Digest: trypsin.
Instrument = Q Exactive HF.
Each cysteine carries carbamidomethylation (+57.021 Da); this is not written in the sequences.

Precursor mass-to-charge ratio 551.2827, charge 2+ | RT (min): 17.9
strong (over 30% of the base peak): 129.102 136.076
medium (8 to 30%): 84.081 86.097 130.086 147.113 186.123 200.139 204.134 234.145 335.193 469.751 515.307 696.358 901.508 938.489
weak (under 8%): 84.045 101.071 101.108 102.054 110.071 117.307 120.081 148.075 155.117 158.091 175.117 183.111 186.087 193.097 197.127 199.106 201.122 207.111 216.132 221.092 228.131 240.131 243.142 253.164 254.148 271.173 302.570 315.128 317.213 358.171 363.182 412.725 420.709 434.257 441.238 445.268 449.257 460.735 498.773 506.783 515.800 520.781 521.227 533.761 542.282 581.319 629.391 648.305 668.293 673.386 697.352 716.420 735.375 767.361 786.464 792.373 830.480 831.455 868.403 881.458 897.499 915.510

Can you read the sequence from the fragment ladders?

The precursor ion at m/z 551.2827 carries charge 2+, so its neutral mass is 1100.551 Da.

With water plus a proton (19.018) as the starting point, the y ladder from the C-terminus reads:
y1 147.113: +128.095 = K
y2 234.145: +87.032 = S
y3 335.193: +101.048 = T
y4 434.257: +99.064 = V
y5 581.319: +147.062 = F
y6 696.358: +115.039 = D
y8 881.458: +185.100 = a gap, perhaps A + N, or G + K, or G + Q
y9 938.489: +57.031 = G
Difference between MH+ and the last y ion: 163.07 = Y

From the N-terminus, the b series, with one proton (1.007) as its origin:
b2 221.092: +220.085 = a gap, perhaps G + Y
b(n) 521.227: +300.135 = a gap, perhaps H + Y, or N + W
b(n) 668.293: +147.066 = F
b(n) 767.361: +99.068 = V
b(n) 868.403: +101.042 = T
Remaining mass between the last b ion and MH+ - H2O: 215.14 = a gap, perhaps K + S

Combined: YG<185.100>DFVTSK. These steps give only the mass of each gap.

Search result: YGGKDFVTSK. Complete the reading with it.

Gap 185.100 -> GK (185.116)
Total: 1100.550 Da calculated, 1100.551 Da from the precursor.

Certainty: firm
Ions assigned: Imm-K-17 = 84.081, Imm-K = 101.108, Imm-F = 120.081, y1-18 = 129.102, y1-17 = 130.086, Imm-Y = 136.076, y1 = 147.113, a2 = 193.097, y2-18 = 216.132, b2 = 221.092, y2 = 234.145, GGK internal = 243.142, y3 = 335.193, GGKD internal = 358.171, y7^2 = 412.725, y4 = 434.257, y8^2 = 441.238, y9-18^2 = 460.735, y9^2 = 469.751, b5 = 521.227, precursor-18^2 = 542.282, y5 = 581.319, b6 = 668.293, y6 = 696.358, b7 = 767.361, b8 = 868.403, y8 = 881.458, y9 = 938.489
Another precursor seems to contribute: AKANSLAQLGK, charge 2, m/z 550.82; its peaks: b2 = 200.139, y2 = 204.134, b3 = 271.173, y3 = 317.213, y6 = 629.391, y7 = 716.420, y9 = 901.508